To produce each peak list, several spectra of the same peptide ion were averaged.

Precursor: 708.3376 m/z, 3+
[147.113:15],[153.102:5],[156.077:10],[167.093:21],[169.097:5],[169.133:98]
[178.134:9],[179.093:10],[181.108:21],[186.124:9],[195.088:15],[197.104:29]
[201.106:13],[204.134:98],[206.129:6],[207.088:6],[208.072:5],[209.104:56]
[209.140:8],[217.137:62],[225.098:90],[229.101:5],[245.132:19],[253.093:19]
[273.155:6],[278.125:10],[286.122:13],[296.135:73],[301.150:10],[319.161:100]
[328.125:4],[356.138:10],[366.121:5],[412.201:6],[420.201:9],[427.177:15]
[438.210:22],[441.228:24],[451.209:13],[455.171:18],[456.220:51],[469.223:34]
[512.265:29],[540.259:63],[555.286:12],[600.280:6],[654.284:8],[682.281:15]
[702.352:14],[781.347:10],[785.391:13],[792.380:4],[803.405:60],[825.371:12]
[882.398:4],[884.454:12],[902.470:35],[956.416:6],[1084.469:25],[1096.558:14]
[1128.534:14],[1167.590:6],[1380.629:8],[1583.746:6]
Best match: LMSHAPMGMAGHVTFVHN[Deamidated]GK
Probability: 99%
Modified residues: deamidation on N18 | Chemical formula: C92H143N27O25S3 | Intensity explained: 81% | Bond coverage: 15 of 19 | Protein: N-acetylneuraminate epimerase (nanM, P39371) | Location: 120-139 | Taxon: Escherichia coli | Stretches of unproven order: L1-M2, S3-H4, P6-G8
Explained peaks:
[147.113:15] [y1],[153.102:5] [unknown],[156.077:10] [unknown],[167.093:21] [internal GH-CO],[169.097:5] [internal AP],[169.133:98] [unknown]
[178.134:9] [unknown],[179.093:10] [unknown],[181.108:21] [internal HA-CO],[186.124:9] [y2-H2O],[195.088:15] [internal GH],[197.104:29] [internal SH-CO]
[201.106:13] [internal PM-CO],[204.134:98] [y2],[206.129:6] [unknown],[207.088:6] [internal SH-H2O],[208.072:5] [unknown],[209.104:56] [internal HA]
[209.140:8] [unknown],[217.137:62] [a2],[225.098:90] [internal SH],[229.101:5] [internal PM],[245.132:19] [b2],[253.093:19] [internal HN[Deamidated]]
[273.155:6] [unknown],[278.125:10] [internal SHA-H2O],[286.122:13] [internal PMG],[296.135:73] [internal SHA],[301.150:10] [y3-H2O],[319.161:100] [y3]
[328.125:4] [unknown],[356.138:10] [internal MSH],[366.121:5] [unknown],[412.201:6] [unknown],[420.201:9] [unknown],[427.177:15] [internal MSHA]
[438.210:22] [y4-H2O],[441.228:24] [a4],[451.209:13] [b4-H2O],[455.171:18] [unknown],[456.220:51] [y4],[469.223:34] [b4]
[512.265:29] [a5],[540.259:63] [b5],[555.286:12] [y5],[600.280:6] [unknown],[654.284:8] [unknown],[682.281:15] [unknown]
[702.352:14] [y6],[781.347:10] [unknown],[785.391:13] [y7-H2O],[792.380:4] [y15²⁺],[803.405:60] [y7],[825.371:12] [b8]
[882.398:4] [unknown],[884.454:12] [unknown],[902.470:35] [y8],[956.416:6] [b9],[1084.469:25] [b11],[1096.558:14] [y10]
[1128.534:14] [unknown],[1167.590:6] [y11],[1380.629:8] [unknown],[1583.746:6] [y15]

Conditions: In terms of species, the sample is from Escherichia coli. Peptides were fragmented with HCD.